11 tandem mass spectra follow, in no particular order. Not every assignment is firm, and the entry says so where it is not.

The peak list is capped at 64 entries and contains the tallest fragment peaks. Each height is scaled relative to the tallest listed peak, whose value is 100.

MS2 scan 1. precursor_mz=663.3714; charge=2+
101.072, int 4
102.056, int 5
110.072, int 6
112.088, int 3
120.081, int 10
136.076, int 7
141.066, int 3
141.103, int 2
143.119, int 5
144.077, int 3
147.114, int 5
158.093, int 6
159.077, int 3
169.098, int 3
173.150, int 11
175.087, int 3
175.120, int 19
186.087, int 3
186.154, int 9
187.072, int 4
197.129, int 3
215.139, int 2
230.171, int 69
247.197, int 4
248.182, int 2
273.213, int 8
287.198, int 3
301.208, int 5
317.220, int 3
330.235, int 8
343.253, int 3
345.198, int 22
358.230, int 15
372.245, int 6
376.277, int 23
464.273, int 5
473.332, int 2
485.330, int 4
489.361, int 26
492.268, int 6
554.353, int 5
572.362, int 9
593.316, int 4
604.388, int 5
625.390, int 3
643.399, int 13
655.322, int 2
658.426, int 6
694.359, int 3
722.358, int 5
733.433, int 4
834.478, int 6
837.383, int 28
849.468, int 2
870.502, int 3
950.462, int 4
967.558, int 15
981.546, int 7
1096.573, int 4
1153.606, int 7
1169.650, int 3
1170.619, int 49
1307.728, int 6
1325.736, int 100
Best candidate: (tmt)-DFTEDLK(tmt) (99%)
Annotated peaks:
  102.06 imm. E
  120.08 imm. F
  230.17 cleaved tag
  345.20 b1
  376.28 y1
  464.27 a2
  489.36 y2
  492.27 b2
  593.32 b3
  604.39 y3
  694.36 a4
  722.36 b4
  733.43 y4
  834.48 y5
  837.38 b5
  950.46 b6
  981.55 y6
  1325.74 parent

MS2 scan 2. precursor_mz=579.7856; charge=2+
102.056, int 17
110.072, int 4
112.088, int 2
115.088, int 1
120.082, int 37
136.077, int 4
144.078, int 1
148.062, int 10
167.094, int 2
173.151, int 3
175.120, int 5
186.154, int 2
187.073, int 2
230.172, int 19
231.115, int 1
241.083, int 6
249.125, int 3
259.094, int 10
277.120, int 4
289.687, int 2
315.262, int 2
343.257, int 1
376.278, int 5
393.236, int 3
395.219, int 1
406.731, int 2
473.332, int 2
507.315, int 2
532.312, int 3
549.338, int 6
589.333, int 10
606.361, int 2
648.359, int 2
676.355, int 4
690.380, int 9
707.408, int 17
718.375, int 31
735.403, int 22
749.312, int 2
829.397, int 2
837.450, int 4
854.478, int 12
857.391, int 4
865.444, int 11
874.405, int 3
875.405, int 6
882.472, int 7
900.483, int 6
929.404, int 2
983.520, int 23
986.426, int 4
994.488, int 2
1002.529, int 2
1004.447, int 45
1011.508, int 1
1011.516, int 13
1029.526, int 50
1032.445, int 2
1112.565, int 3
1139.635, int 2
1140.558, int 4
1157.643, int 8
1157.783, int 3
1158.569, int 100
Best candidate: (tmt)-YRGEFEE (99%)
Annotated peaks:
  102.06 imm. E
  112.09 imm. R-NH3
  120.08 imm. F
  136.08 imm. Y
  148.06 y1
  230.17 cleaved tag
  259.09 y2-H2O
  393.24 b1
  532.31 b2-NH3
  549.34 b2
  589.33 b3-NH3
  606.36 b3
  707.41 a4
  718.38 b4-NH3
  735.40 b4
  749.31 y6-NH3
  854.48 a5
  865.44 b5-NH3
  882.47 b5
  983.52 a6
  994.49 b6-NH3
  1011.51 b6
  1158.57 parent

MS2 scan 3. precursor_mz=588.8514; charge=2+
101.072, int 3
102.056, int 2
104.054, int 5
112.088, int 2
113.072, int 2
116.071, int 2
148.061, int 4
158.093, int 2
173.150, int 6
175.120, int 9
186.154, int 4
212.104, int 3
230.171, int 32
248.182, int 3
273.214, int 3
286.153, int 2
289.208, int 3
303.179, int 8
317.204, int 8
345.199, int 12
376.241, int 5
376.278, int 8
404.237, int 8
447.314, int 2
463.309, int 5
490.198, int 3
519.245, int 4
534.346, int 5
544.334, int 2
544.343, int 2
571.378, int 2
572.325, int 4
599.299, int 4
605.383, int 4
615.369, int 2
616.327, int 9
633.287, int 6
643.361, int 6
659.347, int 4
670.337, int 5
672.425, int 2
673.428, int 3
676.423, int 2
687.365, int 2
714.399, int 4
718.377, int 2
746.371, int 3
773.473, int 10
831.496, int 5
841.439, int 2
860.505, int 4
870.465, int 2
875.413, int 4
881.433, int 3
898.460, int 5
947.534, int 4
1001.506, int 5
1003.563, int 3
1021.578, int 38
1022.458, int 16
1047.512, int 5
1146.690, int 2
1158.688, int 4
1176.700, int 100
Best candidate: (tmt)-SSPAAASK(tmt) (99%)
Annotated peaks:
  230.17 cleaved tag
  289.21 a1
  317.20 b1
  376.24 a2
  376.28 y1
  404.24 b2
  463.31 y2
  534.35 y3
  544.33 a4
  572.33 b4
  605.38 y4
  615.37 a5
  643.36 b5
  676.42 y5
  714.40 b6
  773.47 y6
  860.51 y7
  1176.70 parent

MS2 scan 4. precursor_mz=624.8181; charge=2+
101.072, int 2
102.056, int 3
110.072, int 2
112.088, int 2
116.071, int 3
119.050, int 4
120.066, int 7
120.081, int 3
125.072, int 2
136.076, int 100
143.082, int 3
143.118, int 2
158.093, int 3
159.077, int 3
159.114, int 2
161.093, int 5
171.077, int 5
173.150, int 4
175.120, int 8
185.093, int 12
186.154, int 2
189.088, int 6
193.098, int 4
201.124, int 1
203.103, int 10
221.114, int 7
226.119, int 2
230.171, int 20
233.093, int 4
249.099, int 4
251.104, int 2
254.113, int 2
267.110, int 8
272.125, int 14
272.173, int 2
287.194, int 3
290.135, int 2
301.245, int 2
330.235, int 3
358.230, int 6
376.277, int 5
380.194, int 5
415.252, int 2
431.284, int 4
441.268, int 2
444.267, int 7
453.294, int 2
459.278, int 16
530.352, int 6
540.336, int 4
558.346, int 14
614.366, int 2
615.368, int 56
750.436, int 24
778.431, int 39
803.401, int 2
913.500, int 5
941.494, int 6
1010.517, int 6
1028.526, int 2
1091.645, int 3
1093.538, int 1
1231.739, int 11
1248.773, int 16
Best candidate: (tmt)-GATVGYYSTT (99%)
Annotated peaks:
  102.06 y1-H2O
  120.07 y1
  136.08 imm. Y
  161.09 internal ST-CO
  171.08 internal ST-H2O
  189.09 internal ST
  201.12 internal TV
  203.10 y2-H2O
  221.11 y2
  230.17 cleaved tag
  233.09 internal YS-H2O
  251.10 internal YS
  287.19 b1
  290.14 y3-H2O
  330.24 a2
  358.23 b2
  431.28 a3
  441.27 b3-H2O
  459.28 b3
  530.35 a4
  540.34 b4-H2O
  558.35 b4
  615.37 b5
  750.44 a6
  778.43 b6
  913.50 a7
  941.49 b7
  1010.52 b8-H2O
  1028.53 b8

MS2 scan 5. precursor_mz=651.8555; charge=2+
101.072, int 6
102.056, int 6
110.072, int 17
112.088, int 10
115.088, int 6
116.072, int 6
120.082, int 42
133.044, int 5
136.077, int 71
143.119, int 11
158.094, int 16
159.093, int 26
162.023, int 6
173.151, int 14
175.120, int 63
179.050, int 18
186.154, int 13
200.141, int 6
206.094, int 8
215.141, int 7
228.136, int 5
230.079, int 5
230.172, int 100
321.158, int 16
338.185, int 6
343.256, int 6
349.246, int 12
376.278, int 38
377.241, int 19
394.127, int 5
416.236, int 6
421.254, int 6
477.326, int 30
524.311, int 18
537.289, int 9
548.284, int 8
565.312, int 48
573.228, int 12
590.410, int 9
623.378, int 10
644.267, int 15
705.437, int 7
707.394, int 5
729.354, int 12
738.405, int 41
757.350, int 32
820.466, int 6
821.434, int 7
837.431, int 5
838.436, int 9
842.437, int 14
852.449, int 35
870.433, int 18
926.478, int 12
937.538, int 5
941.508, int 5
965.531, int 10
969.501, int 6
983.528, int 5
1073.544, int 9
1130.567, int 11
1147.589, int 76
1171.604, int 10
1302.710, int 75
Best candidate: (tmt)-FFVDNIYR (99%)
Annotated peaks:
  112.09 imm. R-NH3
  120.08 imm. F
  136.08 imm. Y
  158.09 y1-NH3
  175.12 y1
  230.17 cleaved tag
  321.16 y2-NH3
  338.19 y2
  349.25 a1
  377.24 b1
  524.31 b2
  548.28 y4-NH3
  565.31 y4
  623.38 b3
  738.41 b4
  852.45 b5
  926.48 y7
  937.54 a6
  965.53 b6
  1302.71 parent

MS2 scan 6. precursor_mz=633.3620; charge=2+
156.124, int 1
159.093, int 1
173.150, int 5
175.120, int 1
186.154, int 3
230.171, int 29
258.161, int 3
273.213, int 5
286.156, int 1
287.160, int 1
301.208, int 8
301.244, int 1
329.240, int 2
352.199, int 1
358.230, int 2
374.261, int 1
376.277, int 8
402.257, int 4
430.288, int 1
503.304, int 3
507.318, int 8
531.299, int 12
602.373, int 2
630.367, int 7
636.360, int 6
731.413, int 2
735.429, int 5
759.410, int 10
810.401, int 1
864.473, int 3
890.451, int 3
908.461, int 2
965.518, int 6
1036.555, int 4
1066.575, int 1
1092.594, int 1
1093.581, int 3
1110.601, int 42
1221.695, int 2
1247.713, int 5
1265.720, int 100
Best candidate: (tmt)-ATEVEMK(tmt) (99%)
Annotated peaks:
  230.17 cleaved tag
  273.21 a1
  301.21 b1
  374.26 a2
  376.28 y1
  402.26 b2
  503.30 a3
  507.32 y2
  531.30 b3
  602.37 a4
  630.37 b4
  636.36 y3
  731.41 a5
  735.43 y4
  759.41 b5
  864.47 y5
  890.45 b6
  965.52 y6
  1265.72 parent

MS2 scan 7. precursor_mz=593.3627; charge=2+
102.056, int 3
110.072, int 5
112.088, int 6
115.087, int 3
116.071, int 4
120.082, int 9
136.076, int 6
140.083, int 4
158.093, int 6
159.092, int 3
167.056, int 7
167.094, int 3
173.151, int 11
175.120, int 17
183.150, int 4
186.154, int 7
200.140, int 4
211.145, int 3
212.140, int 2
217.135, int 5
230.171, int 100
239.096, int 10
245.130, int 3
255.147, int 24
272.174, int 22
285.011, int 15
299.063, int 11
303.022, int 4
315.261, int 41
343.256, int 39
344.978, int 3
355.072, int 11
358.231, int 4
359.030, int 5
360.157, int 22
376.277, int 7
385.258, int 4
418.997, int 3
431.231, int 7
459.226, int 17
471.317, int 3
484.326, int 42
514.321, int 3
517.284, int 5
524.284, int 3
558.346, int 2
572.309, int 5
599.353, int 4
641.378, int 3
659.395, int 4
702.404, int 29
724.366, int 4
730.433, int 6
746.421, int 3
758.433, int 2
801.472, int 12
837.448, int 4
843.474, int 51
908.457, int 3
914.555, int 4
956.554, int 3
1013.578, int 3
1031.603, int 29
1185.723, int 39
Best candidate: (tmt)-IPFDVIPR (99%)
Annotated peaks:
  112.09 imm. R-NH3
  120.08 imm. F
  158.09 y1-NH3
  175.12 y1
  183.15 internal IP-CO
  211.15 internal IP
  217.14 internal PF-CO
  230.17 cleaved tag
  245.13 internal PF
  255.15 y2-NH3
  272.17 y2
  315.26 a1
  343.26 b1
  360.16 internal PFD
  385.26 y3
  459.23 internal PFDV
  484.33 y4
  572.31 internal PFDVI
  599.35 y5
  702.40 b4
  746.42 y6
  801.47 b5
  843.47 y7
  914.56 b6
  1185.72 parent

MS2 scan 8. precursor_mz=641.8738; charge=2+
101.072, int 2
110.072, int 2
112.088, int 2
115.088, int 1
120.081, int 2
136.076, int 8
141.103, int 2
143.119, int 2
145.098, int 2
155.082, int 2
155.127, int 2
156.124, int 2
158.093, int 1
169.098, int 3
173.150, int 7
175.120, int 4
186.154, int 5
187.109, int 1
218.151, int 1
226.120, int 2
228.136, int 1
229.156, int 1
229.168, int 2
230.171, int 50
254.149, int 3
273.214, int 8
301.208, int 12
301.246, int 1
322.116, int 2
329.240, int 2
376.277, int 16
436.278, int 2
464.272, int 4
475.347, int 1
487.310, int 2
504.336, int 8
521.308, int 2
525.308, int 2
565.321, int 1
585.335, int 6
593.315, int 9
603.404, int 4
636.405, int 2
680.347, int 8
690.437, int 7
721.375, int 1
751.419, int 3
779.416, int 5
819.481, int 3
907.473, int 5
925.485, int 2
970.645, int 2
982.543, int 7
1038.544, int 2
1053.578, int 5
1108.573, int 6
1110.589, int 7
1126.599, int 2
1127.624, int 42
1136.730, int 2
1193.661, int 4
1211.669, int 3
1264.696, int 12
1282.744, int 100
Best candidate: (tmt)-AYESVQK(tmt) (99%)
Annotated peaks:
  101.07 imm. Q
  136.08 imm. Y
  230.17 cleaved tag
  273.21 a1
  301.21 b1
  376.28 y1
  436.28 a2
  464.27 b2
  487.31 y2-NH3
  504.34 y2
  565.32 a3
  593.32 b3
  603.40 y3
  680.35 b4
  690.44 y4
  751.42 a5
  779.42 b5
  819.48 y5
  907.47 b6
  982.54 y6
  1282.74 parent

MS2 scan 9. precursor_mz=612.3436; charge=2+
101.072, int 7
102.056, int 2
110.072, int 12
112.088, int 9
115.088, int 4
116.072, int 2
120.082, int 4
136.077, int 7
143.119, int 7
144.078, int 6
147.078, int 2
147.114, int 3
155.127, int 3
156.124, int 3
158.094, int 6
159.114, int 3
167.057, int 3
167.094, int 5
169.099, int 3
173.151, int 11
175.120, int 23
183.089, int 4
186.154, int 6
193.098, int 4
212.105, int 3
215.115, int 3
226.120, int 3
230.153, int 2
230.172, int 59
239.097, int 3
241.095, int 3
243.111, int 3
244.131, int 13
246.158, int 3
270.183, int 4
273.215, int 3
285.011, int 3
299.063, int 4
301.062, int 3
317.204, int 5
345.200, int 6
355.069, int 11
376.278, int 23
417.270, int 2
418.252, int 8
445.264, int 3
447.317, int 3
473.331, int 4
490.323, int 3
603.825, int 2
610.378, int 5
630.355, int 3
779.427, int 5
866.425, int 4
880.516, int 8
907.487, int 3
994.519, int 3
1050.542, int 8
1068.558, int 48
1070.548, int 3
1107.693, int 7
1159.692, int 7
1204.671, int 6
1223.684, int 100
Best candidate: (tmt)-SGASW(ox)NK(tmt) (40%)
Annotated peaks:
  230.17 cleaved tag
  317.20 b1
  376.28 y1
  417.27 a3
  445.26 b3
  490.32 y2
  779.43 y4
  907.49 y6
  1223.68 parent

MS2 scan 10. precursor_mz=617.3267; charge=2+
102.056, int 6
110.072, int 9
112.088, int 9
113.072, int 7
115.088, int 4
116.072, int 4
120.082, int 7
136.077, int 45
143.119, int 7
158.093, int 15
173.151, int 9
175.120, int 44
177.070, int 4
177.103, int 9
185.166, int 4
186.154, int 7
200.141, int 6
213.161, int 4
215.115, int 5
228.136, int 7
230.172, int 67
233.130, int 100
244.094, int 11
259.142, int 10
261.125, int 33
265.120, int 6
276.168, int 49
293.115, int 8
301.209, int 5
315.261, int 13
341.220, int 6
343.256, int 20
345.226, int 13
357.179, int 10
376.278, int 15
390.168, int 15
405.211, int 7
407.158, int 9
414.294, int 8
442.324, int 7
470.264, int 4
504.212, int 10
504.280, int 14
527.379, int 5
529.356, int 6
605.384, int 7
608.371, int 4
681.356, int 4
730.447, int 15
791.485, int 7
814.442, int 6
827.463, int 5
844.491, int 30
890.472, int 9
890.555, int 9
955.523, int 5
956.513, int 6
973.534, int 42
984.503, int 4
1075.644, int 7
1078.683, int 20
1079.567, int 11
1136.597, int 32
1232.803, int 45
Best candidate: PYENILVETR (99%)
Annotated peaks:
  102.06 imm. E
  112.09 imm. R-NH3
  136.08 imm. Y
  158.09 y1-NH3
  175.12 y1
  185.17 internal LV-CO
  200.14 internal NI-CO
  213.16 internal LV
  228.14 internal NI
  233.13 a2
  244.09 internal EN
  259.14 y2-NH3
  261.13 b2
  265.12 internal YE-CO
  276.17 y2
  293.12 internal YE
  341.22 internal NIL
  357.18 internal ENI
  390.17 b3
  405.21 y3
  407.16 internal YEN
  470.26 internal ENIL
  504.21 b4
  504.28 y4
  730.45 y6
  827.46 y7-NH3
  844.49 y7
  955.52 y8-H2O
  956.51 y8-NH3
  973.53 y8
  1136.60 y9

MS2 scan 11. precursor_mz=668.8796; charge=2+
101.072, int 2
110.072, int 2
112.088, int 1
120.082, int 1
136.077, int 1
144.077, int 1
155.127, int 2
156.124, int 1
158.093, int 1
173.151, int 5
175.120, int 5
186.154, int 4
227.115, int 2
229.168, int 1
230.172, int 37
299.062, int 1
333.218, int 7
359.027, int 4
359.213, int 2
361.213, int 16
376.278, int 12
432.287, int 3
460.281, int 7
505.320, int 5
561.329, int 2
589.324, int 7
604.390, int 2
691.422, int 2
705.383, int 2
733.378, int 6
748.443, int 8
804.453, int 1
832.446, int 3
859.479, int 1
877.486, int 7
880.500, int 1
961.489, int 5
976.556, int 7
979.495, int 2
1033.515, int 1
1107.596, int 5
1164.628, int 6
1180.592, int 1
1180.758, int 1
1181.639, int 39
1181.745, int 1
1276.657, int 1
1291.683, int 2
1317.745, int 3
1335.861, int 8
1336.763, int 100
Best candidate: (tmt)-MVEGSVQ(deam)K(tmt) (99%)
Annotated peaks:
  230.17 cleaved tag
  333.22 a1
  361.21 b1
  376.28 y1
  432.29 a2
  460.28 b2
  505.32 y2
  561.33 a3
  589.32 b3
  604.39 y3
  691.42 y4
  705.38 a5
  733.38 b5
  748.44 y5
  804.45 a6
  832.45 b6
  859.48 y6-H2O
  877.49 y6
  961.49 b7
  976.56 y7
  1336.76 parent

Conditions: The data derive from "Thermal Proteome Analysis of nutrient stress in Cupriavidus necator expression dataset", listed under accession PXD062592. Sample source (organism): Cupriavidus necator H16. The peptides come from proteins digested with trypsin. Which instrument? Q Exactive. Where isotope peaks gave a fragment's charge, it was converted to its singly charged m/z.